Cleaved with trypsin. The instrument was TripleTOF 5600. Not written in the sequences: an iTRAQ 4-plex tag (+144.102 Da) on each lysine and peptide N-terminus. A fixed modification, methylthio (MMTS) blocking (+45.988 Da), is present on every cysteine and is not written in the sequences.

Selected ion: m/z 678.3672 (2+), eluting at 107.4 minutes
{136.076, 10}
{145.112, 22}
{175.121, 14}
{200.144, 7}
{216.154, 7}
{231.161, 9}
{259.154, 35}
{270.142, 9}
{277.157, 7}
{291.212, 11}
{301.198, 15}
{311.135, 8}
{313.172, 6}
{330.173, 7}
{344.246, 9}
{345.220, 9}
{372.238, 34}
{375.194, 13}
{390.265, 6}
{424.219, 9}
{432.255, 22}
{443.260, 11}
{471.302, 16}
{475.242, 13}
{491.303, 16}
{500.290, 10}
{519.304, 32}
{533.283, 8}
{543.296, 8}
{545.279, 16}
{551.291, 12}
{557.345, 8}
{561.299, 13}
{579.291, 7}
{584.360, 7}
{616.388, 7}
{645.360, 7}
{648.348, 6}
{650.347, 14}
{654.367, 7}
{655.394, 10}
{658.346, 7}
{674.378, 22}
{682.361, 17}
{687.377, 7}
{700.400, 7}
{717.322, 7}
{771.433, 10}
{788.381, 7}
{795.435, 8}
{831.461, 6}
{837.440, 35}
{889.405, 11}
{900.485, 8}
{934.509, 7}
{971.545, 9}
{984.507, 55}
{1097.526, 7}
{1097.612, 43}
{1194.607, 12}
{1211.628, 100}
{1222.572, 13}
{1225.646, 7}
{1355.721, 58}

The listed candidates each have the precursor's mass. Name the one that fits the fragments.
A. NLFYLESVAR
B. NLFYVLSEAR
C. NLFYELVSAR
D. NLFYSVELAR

NLFYLESVAR (A).

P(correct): 99%
Annotation:
984.507	y8
1097.612	y9
259.154	b1
837.440	y7
372.238	b2
519.304	b3
674.378	y6
432.255	y4
682.361	b4
491.303	a3
175.121	y1
561.299	y5
136.076	imm(Y)
231.161	a1
345.220	y3
424.219	LFY internal
344.246	a2
543.296	y5-H2O